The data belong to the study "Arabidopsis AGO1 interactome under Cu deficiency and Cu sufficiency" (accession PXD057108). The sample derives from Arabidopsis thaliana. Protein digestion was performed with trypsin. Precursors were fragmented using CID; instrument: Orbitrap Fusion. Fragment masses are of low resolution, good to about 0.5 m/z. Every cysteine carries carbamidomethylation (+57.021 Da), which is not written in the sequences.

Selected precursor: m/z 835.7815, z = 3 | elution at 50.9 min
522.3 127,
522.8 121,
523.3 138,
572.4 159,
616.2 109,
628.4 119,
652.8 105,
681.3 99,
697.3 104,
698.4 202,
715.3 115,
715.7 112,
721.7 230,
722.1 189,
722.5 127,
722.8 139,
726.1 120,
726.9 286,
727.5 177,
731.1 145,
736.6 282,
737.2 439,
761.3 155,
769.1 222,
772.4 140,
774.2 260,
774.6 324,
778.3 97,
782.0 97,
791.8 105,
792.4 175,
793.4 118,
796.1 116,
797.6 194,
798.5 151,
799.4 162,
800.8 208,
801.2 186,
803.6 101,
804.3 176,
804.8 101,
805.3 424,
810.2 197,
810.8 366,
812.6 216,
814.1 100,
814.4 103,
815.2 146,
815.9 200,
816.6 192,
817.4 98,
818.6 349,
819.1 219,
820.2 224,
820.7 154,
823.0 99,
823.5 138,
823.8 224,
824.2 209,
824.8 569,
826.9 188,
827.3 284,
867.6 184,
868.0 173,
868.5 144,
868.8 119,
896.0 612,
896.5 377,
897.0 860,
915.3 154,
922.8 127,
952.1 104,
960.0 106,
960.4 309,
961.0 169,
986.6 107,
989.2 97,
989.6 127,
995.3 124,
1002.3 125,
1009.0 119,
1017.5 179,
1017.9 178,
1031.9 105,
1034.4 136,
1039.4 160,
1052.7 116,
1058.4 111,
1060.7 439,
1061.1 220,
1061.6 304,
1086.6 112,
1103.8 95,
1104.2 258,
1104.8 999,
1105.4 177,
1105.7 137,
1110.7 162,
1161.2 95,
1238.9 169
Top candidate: ANISSNQGGGPAPVLVKAEVPWSAR (high, 99%)
Formula: C110H177N33O34
Explained intensity: 14%
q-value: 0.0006
Neutral mass: 2504.323 Da
Residues the ladder does not order: A1-I3, S5-N6, Q7-G8, P11-K17, A18-V20, P21-R25
Fragment assignments: 616.2 y5; 810.8 y15²⁺; 867.6 y17²⁺; 960.4 y19²⁺; 1060.7 y21²⁺; 1104.2 y22²⁺; 772.4 b8; 796.1 b17²⁺; 697.3 b7-H2O or y6-H2O; 715.3 y6 or b7; 896.0 y18²⁺ or b19²⁺